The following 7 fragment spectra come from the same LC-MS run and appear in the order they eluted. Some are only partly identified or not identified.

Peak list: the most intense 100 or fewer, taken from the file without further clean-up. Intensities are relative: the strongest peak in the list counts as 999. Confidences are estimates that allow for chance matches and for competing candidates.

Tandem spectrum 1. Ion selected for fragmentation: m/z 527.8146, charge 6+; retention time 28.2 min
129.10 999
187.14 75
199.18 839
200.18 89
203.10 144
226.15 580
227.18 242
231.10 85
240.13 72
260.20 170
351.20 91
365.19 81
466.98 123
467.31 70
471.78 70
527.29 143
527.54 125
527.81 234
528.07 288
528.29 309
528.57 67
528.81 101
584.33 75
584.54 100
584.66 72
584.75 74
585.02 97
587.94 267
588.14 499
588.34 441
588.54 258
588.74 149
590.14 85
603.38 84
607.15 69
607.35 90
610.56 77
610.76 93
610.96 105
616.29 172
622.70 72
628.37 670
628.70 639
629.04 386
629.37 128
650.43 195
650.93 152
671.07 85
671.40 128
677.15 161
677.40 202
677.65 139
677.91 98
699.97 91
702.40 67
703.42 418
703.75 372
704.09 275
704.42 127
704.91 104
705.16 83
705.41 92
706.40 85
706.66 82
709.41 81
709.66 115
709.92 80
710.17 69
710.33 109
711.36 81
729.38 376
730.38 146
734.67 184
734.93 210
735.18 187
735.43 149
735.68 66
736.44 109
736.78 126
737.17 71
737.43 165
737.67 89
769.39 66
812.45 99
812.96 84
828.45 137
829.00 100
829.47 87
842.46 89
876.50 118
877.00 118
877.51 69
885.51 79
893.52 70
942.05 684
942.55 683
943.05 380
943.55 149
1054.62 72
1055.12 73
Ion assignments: a(2) 199.18; a(2) isotope 200.18; b(2) 227.18; y(2) 260.20; y(12)^3 466.98; y(12)^3 isotope 467.31; prec^6 527.81; y(5) 603.38; y(16)^3 628.37; y(16)^3 isotope 628.70; y(16)^3 2nd isotope 629.04; y(16)^3 3rd isotope 629.37; y(11)^2 650.43; y(11)^2 isotope 650.93; y(17)^3 671.07; y(17)^3 isotope 671.40; y(12)^2 699.97; y(18)^3 703.42; y(18)^3 isotope 703.75; y(18)^3 2nd isotope 704.09; y(18)^3 3rd isotope 704.42; y(19)^3 736.44; y(19)^3 isotope 736.78; y(14)^2 829.00; b(7) 842.46; y(15)^2 893.52; y(16)^2 942.05; y(16)^2 isotope 942.55; y(16)^2 2nd isotope 943.05; y(16)^2 3rd isotope 943.55; b(9) 1054.62
ID: ILTEKEQIVPKPEEEVAQKKKISQKKL (99%)
Protein match: Large ribosomal subunit protein uL22 (RPL17, P18621)

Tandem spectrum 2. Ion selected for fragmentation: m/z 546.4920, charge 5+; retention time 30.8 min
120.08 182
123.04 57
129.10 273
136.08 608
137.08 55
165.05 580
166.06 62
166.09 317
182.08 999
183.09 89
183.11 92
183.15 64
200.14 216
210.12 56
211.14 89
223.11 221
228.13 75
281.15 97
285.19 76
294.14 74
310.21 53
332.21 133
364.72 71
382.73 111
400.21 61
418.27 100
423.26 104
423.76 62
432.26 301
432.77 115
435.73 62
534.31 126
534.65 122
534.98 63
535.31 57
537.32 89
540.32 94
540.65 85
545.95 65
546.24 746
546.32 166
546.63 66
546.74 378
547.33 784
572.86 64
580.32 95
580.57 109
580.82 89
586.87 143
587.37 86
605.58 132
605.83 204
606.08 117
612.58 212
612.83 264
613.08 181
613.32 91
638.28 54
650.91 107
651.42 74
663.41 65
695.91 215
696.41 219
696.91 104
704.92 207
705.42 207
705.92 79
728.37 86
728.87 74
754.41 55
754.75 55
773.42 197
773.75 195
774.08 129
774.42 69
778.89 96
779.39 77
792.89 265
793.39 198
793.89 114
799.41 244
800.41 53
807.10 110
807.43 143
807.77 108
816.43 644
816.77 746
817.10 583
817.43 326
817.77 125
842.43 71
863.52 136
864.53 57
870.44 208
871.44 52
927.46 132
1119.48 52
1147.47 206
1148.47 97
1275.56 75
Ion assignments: immonium Y 136.08; immonium Y isotope 137.08; y(1) 182.08; y(1) isotope 183.09; y(2) 281.15; internal VKG 285.19; internal VPI 310.21; b(6)^2 332.21; b(7)^2 382.73; b(8)-H2O^2 423.26; b(8)-H2O^2 isotope 423.76; b(8)^2 432.26; b(8)^2 isotope 432.77; b(11)^2 586.87; b(11)^2 isotope 587.37; b(12)^2 650.91; b(12)^2 isotope 651.42; b(6) 663.41; b(21)^3 754.41; b(21)^3 isotope 754.75; b(22)^3 773.42; b(22)^3 isotope 773.75; b(22)^3 2nd isotope 774.08; b(22)^3 3rd isotope 774.42; b(23)^3 816.43; b(23)^3 isotope 816.77; b(23)^3 2nd isotope 817.10; b(23)^3 3rd isotope 817.43; b(8) 863.52; b(8) isotope 864.53
ID: RIHAGKTVPIVKGGEATRMEEGEVY as its M+1 isotope (99%)
Protein match: Methionine aminopeptidase 2 (METAP2, P50579)

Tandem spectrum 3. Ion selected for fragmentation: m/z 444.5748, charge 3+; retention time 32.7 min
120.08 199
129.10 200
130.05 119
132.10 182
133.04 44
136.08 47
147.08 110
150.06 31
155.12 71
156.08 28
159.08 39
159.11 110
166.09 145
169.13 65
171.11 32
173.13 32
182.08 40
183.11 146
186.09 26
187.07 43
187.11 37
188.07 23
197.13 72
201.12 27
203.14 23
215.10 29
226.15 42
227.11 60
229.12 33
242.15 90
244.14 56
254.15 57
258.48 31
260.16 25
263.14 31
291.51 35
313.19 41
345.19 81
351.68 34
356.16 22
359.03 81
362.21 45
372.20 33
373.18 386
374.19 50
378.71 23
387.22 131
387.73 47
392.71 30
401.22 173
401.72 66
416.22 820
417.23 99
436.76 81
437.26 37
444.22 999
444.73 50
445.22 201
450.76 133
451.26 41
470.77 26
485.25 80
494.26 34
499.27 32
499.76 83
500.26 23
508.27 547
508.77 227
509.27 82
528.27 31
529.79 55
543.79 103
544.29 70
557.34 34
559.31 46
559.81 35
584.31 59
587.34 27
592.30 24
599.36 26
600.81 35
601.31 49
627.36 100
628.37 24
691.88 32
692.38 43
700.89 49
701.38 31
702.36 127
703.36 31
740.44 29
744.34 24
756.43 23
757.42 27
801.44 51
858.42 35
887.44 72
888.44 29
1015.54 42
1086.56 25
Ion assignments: y(1) 132.10; immonium C(cam) 133.04; y(2)-NH3 229.12; b(7)-NH3^2 392.71; b(7)^2 401.22; b(7)^2 isotope 401.72; b(8)^2 450.76; b(8)^2 isotope 451.26; b(9)-H2O^2 499.27; b(9)-NH3^2 499.76; b(9)-NH3^2 isotope 500.26; b(9)^2 508.27; b(9)^2 isotope 508.77; b(9)^2 2nd isotope 509.27; b(10)^2 543.79; b(10)^2 isotope 544.29; b(11)-NH3^2 592.30; b(11)^2 600.81; b(11)^2 isotope 601.31; b(7) 801.44; b(9) 1015.54
ID: KSVRGC(cam)IVDANL (99%)
Protein match: Small ribosomal subunit protein eS6 (RPS6, P62753)

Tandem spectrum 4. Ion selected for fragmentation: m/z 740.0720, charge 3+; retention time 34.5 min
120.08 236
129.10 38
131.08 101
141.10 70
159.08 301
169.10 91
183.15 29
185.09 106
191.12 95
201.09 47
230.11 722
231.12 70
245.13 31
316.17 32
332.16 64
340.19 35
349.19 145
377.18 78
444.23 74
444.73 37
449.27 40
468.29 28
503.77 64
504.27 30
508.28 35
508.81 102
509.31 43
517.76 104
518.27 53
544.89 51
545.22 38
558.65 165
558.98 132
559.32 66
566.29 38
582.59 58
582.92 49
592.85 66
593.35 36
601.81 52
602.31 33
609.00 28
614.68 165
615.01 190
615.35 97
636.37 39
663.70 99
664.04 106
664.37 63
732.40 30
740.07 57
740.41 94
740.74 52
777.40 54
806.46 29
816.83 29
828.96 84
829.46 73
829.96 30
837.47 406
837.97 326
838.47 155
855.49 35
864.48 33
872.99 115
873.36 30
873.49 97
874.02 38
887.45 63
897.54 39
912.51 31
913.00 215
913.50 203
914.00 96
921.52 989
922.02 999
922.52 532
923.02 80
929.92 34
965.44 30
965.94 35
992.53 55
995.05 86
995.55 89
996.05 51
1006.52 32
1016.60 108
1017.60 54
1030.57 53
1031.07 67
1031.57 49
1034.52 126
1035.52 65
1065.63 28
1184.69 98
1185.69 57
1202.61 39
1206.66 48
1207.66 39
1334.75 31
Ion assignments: immonium F 120.08; b(8)^2 444.23; b(8)^2 isotope 444.73; y(9)^2 508.81; y(9)^2 isotope 509.31; b(9)^2 517.76; b(9)^2 isotope 518.27; b(10)^2 566.29; y(11)^2 592.85; y(11)^2 isotope 593.35; b(11)^2 601.81; b(11)^2 isotope 602.31; prec^3 740.07; prec^3 isotope 740.41; prec^3 2nd isotope 740.74; y(7) 806.46; y(16)-H2O^2 828.96; y(16)-H2O^2 isotope 829.46; y(16)-H2O^2 2nd isotope 829.96; b(8) 887.45; a(9) 1006.52; y(9) 1016.60; y(9) isotope 1017.60; b(9) 1034.52; b(9) isotope 1035.52; y(11) 1184.69; y(11) isotope 1185.69; b(11) 1202.61
ID: KC(cam)RVNSAAFPAPIEKTISKT (90%)

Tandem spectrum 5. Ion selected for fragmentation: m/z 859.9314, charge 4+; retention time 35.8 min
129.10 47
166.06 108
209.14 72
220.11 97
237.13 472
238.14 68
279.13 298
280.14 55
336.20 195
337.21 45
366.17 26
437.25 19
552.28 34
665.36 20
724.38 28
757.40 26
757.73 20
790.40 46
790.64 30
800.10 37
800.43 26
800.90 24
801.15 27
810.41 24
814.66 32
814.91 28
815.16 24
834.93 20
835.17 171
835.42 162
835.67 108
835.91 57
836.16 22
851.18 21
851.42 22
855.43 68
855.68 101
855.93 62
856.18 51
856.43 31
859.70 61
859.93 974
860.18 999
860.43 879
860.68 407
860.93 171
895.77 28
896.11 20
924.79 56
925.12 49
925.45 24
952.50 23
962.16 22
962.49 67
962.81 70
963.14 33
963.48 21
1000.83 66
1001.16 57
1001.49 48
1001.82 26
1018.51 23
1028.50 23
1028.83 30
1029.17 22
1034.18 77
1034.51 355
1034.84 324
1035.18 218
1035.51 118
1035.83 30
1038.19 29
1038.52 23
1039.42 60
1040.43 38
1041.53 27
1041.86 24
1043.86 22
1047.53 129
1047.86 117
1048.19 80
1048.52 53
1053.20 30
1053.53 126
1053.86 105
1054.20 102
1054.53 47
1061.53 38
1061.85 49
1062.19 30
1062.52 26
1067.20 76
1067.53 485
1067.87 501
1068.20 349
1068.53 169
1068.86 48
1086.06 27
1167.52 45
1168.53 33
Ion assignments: a(2) 209.14; b(2) 237.13; b(2) isotope 238.14; y(2) 279.13; y(2) isotope 280.14; b(3) 336.20; b(3) isotope 337.21; y(3) 366.17; b(4) 437.25; b(5) 552.28; b(6) 665.36; b(14)-NH3^2 790.40; prec-NH3^4 855.43; prec-NH3^4 isotope 855.68; prec-NH3^4 2nd isotope 855.93; prec-NH3^4 3rd isotope 856.18; y(28)^3 1034.18; y(28)^3 isotope 1034.51; y(28)^3 2nd isotope 1034.84; y(28)^3 3rd isotope 1035.18; y(9) 1039.42; y(9) isotope 1040.43; b(29)^3 1053.20; b(29)^3 isotope 1053.53; b(29)^3 2nd isotope 1053.86; b(29)^3 3rd isotope 1054.20; y(29)^3 1067.20; y(29)^3 isotope 1067.53; y(29)^3 2nd isotope 1067.87; y(29)^3 3rd isotope 1068.20; y(10) 1167.52; y(10) isotope 1168.53
ID: VHVTDLSGKETIC(cam)RVTGGMKVKADRDESSPY as its M+1 isotope (90%)
Protein match: Small ribosomal subunit protein uS11 (RPS14, P62263)

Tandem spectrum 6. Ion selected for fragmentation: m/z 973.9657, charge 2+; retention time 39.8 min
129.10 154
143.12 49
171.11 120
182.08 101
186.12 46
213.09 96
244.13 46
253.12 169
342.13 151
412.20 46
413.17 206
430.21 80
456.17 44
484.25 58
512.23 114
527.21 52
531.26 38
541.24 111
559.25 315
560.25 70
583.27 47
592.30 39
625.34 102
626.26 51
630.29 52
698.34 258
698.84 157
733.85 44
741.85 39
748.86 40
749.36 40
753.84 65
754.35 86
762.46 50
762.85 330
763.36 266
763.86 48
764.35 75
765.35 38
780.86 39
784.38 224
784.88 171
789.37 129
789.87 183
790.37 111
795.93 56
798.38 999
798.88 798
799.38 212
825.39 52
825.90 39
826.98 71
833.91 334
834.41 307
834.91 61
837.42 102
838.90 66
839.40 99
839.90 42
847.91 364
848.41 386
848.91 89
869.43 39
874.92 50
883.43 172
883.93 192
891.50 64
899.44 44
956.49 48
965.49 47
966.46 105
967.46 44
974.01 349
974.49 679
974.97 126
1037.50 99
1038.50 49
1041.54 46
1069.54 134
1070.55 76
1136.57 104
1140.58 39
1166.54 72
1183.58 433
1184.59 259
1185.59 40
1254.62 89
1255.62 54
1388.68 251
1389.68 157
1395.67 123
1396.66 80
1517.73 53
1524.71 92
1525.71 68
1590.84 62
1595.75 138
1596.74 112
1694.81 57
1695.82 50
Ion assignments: internal GI-CO 143.12; internal GI 171.11; y(1) 182.08; internal GK 186.12; internal PD 213.09; y(2) 253.12; internal PDE 342.13; b(4)-H2O 412.20; internal PDEA 413.17; b(4) 430.21; internal NPDE 456.17; internal PDEAV 512.23; a(5) 531.26; b(5)-H2O 541.24; b(5) 559.25; b(5) isotope 560.25; internal PDEAVA 583.27; b(11)^2 592.30; internal PSRGIN 625.34; b(13)^2 698.34; b(13)^2 isotope 698.84; b(14)-H2O^2 753.84; b(14)^2 762.85; b(14)^2 isotope 763.36; b(14)^2 2nd isotope 763.86; y(7) 764.35; y(7) isotope 765.35; b(15)-H2O^2 789.37; b(15)-NH3^2 789.87; b(15)-NH3^2 isotope 790.37; b(15)^2 798.38; b(15)^2 isotope 798.88; b(15)^2 2nd isotope 799.38; b(16)-H2O^2 838.90; b(16)-NH3^2 839.40; b(16)^2 847.91; b(16)^2 isotope 848.41; b(16)^2 2nd isotope 848.91; b(17)-NH3^2 874.92; b(17)^2 883.43; b(17)^2 isotope 883.93; b(8) 899.44; b(10) 1069.54; b(10) isotope 1070.55; b(11) 1183.58; b(11) isotope 1184.59; b(11) 2nd isotope 1185.59; y(13) 1388.68; y(13) isotope 1389.68; b(13) 1395.67; b(13) isotope 1396.66; y(14) 1517.73; b(14) 1524.71; b(14) isotope 1525.71; b(15) 1595.75; b(15) isotope 1596.74; b(16) 1694.81; b(16) isotope 1695.82
ID: FN(-nh3)GKEPSRGINPDEAVAY (70%)

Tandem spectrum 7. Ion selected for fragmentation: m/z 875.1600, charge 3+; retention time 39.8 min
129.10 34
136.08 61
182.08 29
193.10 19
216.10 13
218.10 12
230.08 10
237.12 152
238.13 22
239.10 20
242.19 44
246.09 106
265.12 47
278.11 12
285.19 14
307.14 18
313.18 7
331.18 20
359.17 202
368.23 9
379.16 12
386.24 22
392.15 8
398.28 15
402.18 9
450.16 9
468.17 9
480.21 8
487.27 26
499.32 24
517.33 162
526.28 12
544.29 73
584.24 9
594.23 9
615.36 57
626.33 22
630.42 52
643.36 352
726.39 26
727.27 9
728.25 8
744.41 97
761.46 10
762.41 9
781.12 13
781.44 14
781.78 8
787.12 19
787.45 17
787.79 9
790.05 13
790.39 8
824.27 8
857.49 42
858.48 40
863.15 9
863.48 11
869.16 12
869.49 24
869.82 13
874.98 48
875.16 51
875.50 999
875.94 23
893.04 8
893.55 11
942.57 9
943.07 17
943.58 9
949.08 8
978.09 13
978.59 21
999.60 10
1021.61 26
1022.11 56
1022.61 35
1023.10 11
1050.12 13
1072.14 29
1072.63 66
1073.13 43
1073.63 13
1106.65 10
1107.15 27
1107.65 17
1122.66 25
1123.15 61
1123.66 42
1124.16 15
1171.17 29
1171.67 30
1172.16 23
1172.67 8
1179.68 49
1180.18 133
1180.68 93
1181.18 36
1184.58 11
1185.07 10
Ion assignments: immonium Y 136.08; a(2) 237.12; a(2) isotope 238.13; b(2) 265.12; b(3) 379.16; b(4) 480.21; prec-NH3^3 869.16; prec-NH3^3 isotope 869.49; prec-NH3^3 2nd isotope 869.82; y(15)^2 893.04; y(16)^2 942.57; y(16)^2 isotope 943.07; y(17)^2 978.09; y(17)^2 isotope 978.59; y(18)^2 1021.61; y(18)^2 isotope 1022.11; y(18)^2 2nd isotope 1022.61; y(19)^2 1072.14; y(19)^2 isotope 1072.63; y(19)^2 2nd isotope 1073.13; y(19)^2 3rd isotope 1073.63; y(20)^2 1122.66; y(20)^2 isotope 1123.15; y(20)^2 2nd isotope 1123.66; y(20)^2 3rd isotope 1124.16; y(21)-NH3^2 1171.17; y(21)-NH3^2 isotope 1171.67; y(21)-NH3^2 2nd isotope 1172.16; y(21)-NH3^2 3rd isotope 1172.67; y(21)^2 1179.68; y(21)^2 isotope 1180.18; y(21)^2 2nd isotope 1180.68; y(21)^2 3rd isotope 1181.18
ID: TYNTTSAVTVKSAIRRLKELKDQ as its M+1 isotope (90%)
Protein match: Large ribosomal subunit protein eL43 (RPL37A, P61513)

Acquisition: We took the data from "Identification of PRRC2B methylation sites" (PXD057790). Sample: Homo sapiens. Conditions of this sample: strain: HEK 293T; extract: chymotrypsin digest. Enzyme used for proteolysis: chymotrypsin. Spectra were acquired by HCD fragmentation; the instrument was Q Exactive.